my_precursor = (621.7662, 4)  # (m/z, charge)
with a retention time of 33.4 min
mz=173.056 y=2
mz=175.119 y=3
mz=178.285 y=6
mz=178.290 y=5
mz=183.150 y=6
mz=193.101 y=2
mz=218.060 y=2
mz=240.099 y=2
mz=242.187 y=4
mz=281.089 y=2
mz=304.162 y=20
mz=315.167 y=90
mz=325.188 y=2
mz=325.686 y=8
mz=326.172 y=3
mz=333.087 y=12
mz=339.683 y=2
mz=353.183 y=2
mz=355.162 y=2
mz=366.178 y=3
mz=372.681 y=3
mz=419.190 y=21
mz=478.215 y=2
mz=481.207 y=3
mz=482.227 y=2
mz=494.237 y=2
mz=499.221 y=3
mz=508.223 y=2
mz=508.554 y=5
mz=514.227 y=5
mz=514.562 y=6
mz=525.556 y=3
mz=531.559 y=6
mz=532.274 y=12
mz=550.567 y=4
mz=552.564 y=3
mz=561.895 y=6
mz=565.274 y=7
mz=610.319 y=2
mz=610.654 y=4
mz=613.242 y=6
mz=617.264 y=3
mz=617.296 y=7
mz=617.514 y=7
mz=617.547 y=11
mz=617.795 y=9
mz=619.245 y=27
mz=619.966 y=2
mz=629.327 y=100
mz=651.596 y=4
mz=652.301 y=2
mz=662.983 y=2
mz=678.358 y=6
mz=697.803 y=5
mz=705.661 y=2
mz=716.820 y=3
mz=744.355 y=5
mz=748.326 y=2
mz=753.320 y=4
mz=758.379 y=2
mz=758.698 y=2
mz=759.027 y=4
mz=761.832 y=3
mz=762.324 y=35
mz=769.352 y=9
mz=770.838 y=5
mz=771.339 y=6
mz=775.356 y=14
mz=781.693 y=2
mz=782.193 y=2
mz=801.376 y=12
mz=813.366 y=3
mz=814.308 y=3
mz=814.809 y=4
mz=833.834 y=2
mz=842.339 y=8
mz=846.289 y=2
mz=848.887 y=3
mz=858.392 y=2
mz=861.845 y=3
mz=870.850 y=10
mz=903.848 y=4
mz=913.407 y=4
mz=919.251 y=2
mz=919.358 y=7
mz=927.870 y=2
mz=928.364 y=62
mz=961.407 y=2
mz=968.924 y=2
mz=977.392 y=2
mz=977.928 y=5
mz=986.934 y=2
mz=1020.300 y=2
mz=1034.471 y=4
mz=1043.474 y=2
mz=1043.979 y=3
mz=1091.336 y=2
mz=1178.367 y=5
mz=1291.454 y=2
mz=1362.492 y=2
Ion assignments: 175.119 -> y1 +R, 304.162 -> y2 +E, 419.190 -> y3 +D, 532.274 -> y4 +I, 629.327 -> y5 +P, 315.167 -> y5^2+, 744.355 -> y6 +D, 372.681 -> y6^2+, 801.376 -> y7 +G, 961.407 -> y8 +C(cam), 481.207 -> y8^2+, 903.848 -> y15^2+, 366.178 -> b3 +LN(deam)H, 494.237 -> b4 +Q, 565.274 -> b5 +A, 678.358 -> b6 +I, 339.683 -> b6^2+, 697.803 -> b12^2+, 762.324 -> b13^2+ +E, 508.554 -> b13^3+, 842.339 -> b14^2+ +C(cam), 561.895 -> b14^3+, 870.850 -> b15^2+ +G, 928.364 -> b16^2+ +D, 619.245 -> b16^3+, 651.596 -> b17^3+ +P, 753.320 -> b13-18^2+, 833.834 -> b14-17^2+, 861.845 -> b15-18^2+, 919.358 -> b16-18^2+, 617.264 -> prec-18^4+, 617.514 -> prec-17^4+, 173.056 -> int(GD), 218.060 -> int(C(cam)G), 326.172 -> int(DPI), 333.087 -> int(C(cam)GD)
Possible peptides:
  LN(deam)HQAISATHC(cam)C(cam)EC(cam)GDPIDER: highly likely
Formula: C98H154N32O38S3
Theoretical neutral mass: 2483.0264 Da
Explained intensity: 68%
Bonds covered: 13 of 20
Neutral mass: 2483.036 Da

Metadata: The sample derives from Escherichia coli. Recorded for this sample: fraction: peptide SEC fraction 9. The protease here was trypsin. The spectra come from Orbitrap Fusion Lumos, and fragmentation was by HCD.